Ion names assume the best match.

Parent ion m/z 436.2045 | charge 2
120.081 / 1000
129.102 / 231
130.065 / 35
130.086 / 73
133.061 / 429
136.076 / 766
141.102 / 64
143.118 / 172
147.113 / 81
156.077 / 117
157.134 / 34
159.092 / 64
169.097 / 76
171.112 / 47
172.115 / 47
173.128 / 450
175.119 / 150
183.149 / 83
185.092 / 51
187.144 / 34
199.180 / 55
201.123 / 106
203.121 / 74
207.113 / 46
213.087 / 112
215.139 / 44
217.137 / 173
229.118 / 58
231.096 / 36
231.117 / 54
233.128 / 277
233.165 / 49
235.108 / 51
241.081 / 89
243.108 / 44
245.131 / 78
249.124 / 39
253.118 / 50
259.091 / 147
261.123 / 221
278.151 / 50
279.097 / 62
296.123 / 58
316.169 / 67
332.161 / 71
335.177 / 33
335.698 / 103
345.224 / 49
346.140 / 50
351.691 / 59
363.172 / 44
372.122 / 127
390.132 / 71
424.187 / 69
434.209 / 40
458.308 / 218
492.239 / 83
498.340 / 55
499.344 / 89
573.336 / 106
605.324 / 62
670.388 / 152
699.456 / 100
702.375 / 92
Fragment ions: no assignments
Candidates, best first: unidentified
Precursor neutral mass: 870.394 Da

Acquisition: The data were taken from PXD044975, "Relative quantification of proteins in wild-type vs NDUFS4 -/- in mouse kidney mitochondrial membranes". The sample was taken from Mus musculus. Sample details: material: kidney mitochondrial membranes; genotype: wild type; health: healthy; time: age 4-5 weeks. Peptides were produced with trypsin as the protease. Fragmentation was carried out by HCD, with Q Exactive HF as the instrument.